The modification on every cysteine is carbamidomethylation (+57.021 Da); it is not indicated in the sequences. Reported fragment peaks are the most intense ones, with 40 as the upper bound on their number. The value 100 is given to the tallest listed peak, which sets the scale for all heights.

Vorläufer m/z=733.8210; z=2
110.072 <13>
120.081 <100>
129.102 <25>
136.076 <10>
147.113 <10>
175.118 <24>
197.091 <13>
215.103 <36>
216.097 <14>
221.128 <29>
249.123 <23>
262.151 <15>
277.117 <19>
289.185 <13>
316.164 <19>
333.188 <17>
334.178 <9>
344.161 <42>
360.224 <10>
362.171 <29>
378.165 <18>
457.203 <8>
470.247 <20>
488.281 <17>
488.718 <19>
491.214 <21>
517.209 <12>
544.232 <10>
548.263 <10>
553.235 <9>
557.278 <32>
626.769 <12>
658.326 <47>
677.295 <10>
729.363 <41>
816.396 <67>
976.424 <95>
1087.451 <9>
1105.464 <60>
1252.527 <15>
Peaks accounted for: 175.12 = y1, 262.15 = y2, 333.19 = y3, 470.25 = y4, 557.28 = y5, 658.33 = y6, 729.36 = y7, 816.40 = y8, 976.42 = y9, 488.72 = y9++, 1105.46 = y10, 553.24 = y10++, 1252.53 = y11, 626.77 = y11++, 677.30 = y12++, 215.10 = b2, 362.17 = b3, 491.21 = b4, 316.16 = y3-NH3, 1087.45 = y10-H2O, 544.23 = y10-H2O++, 197.09 = b2-H2O, 344.16 = b3-H2O, 334.18 = a3, 221.13 = internal TF-CO, 249.12 = internal TF, 277.12 = internal FE, 378.17 = internal TFE, 110.07 = H immonium, 120.08 = F immonium
Assignment: (+42.01)-ATFECSATSHASR (firm, 99%)
PTMs: acetylation on the N-terminus | Molecular formula: C59H91N19O23S | Calculated monoisotopic mass: 1465.6256 Da | Mass error: +1.3 ppm | Intensity explained: 87% | Bonds covered: 12 of 12 | Protein: Sperm annulus positionning complex subunit Chibby3 (CBY3, A6NI87) | Residues: 59-71

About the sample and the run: The sample was sourced from Homo sapiens. Recorded for this sample: material: ejaculated spermatozoa. Tandem mass spectra were obtained by HCD.